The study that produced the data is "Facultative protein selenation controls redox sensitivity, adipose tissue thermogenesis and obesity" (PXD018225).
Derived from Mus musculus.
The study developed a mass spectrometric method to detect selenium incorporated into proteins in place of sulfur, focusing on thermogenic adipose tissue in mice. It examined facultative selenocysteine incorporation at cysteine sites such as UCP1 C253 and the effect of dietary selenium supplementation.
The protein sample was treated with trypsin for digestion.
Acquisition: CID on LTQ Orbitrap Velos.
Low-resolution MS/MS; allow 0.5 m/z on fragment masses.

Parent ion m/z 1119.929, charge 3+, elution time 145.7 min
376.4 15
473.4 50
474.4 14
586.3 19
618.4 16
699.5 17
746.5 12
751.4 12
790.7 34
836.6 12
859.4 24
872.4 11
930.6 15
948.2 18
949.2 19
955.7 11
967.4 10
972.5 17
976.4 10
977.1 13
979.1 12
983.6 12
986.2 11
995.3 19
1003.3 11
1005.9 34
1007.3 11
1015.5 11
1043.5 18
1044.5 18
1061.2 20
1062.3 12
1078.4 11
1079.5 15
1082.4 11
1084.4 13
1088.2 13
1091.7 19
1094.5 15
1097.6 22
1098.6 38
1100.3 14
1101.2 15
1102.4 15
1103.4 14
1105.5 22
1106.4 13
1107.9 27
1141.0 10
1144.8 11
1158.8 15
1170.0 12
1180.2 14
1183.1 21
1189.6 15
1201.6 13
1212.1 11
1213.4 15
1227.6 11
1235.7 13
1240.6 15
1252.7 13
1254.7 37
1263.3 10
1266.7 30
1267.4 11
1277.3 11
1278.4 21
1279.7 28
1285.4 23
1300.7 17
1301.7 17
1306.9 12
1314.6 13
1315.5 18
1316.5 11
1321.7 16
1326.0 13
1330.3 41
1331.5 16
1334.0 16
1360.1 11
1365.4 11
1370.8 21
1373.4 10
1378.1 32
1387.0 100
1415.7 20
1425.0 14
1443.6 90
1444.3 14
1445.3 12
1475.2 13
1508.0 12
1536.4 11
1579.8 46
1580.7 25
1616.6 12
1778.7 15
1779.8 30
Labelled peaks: 1387.0 b24^2+, 1443.6 b25^2+, 473.4 y2, 1579.8 y11, 1330.3 b23^2+, 1098.6 y17-H2O^2+, 790.7 y11^2+, 1378.1 b24-H2O^2+ or b24-NH3^2+, 1107.9 y17^2+, 1580.7 y11 isotope, 859.4 b7, 1370.8 y23^2+, 1415.7 b13, 995.3 b18^2+, 586.3 y3, 1043.5 b9, 699.5 y4, 1301.7 b12 isotope, 1300.7 b12, 618.4 b4, 1240.6 y8, 930.6 b8, 1778.7 b16, 376.4 y1, 474.4 y2 isotope, 1201.6 b11, 746.5 b6, 1306.9 y21^2+, 836.6 y5, 1144.8 b10, 986.2 b18-H2O^2+ or y25^3+
Best match: [+229.1629]-S[+27.9949]GTDGAIALTGVDEAYPLEEFQHLLPK[+229.1629] - tentative, 55%; else [+229.1629]-SGT[+27.9949]DGAIALTGVDEAYPLEEFQHLLPK[+229.1629] - speculative, 35%; else another sequence or form - speculative, 10%
Protein match: Xaa-Pro aminopeptidase 3 (Xpnpep3, B7ZMP1)
Location: 168-194
Observed mass: 3356.765 Da